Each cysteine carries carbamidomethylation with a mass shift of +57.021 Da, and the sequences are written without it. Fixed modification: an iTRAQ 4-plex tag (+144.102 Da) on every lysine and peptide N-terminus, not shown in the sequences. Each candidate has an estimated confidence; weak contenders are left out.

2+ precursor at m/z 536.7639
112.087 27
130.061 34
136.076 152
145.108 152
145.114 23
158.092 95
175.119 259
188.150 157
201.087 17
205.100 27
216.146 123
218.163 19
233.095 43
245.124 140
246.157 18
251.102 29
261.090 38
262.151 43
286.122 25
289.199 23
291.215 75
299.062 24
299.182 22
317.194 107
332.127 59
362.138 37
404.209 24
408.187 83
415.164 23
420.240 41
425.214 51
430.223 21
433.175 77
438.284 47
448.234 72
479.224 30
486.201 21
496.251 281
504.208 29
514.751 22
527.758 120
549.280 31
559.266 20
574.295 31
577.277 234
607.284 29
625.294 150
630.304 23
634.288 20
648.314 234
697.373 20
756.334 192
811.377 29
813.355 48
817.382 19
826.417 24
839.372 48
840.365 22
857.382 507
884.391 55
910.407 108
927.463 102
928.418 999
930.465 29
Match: ATMEAYSR, probability 0.99
PTMs: only the fixed ones; Elemental formula: C42[13C]3H73N12[15N]O15S; Calculated monoisotopic mass: 1071.5141 Da; Error: -0.8 ppm; Matched intensity: 67%; Cleavages seen: 7 of 7; Species: Mus musculus; Neutral mass: 1071.513 Da
Matched peaks:
m/z 175.119: y_1
m/z 262.151: y_2
m/z 425.214: y_3
m/z 496.251: y_4
m/z 625.294: y_5
m/z 756.334: y_6
m/z 857.382: y_7
m/z 216.146: b_1
m/z 317.194: b_2
m/z 448.234: b_3
m/z 577.277: b_4
m/z 648.314: b_5
m/z 811.377: b_6
m/z 158.092: y_1-NH3
m/z 245.124: y_2-NH3
m/z 408.187: y_3-NH3
m/z 479.224: y_4-NH3
m/z 607.284: y_5-H2O
m/z 839.372: y_7-H2O
m/z 299.182: b_2-H2O
m/z 430.223: b_3-H2O
m/z 559.266: b_4-H2O
m/z 630.304: b_5-H2O
m/z 188.150: a_1
m/z 289.199: a_2
m/z 420.240: a_3
m/z 549.280: a_4
m/z 527.758: precursor-H2O++
m/z 201.087: int. EA
m/z 205.100: int. TM-CO
m/z 233.095: int. TM
m/z 251.102: int. YS
m/z 261.090: int. ME
m/z 332.127: int. MEA
m/z 362.138: int. TME
m/z 433.175: int. TMEA
m/z 112.087: Imm-R-NH3
m/z 136.076: Imm-Y
m/z 145.108: tag ion

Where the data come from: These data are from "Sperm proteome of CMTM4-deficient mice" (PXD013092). Sample source (organism): Mus musculus. The sample: material: sperm; itraq mix: Cmtm4 knockout and wild type. The peptides result from digestion with trypsin. The mass spectrometer was Q Exactive.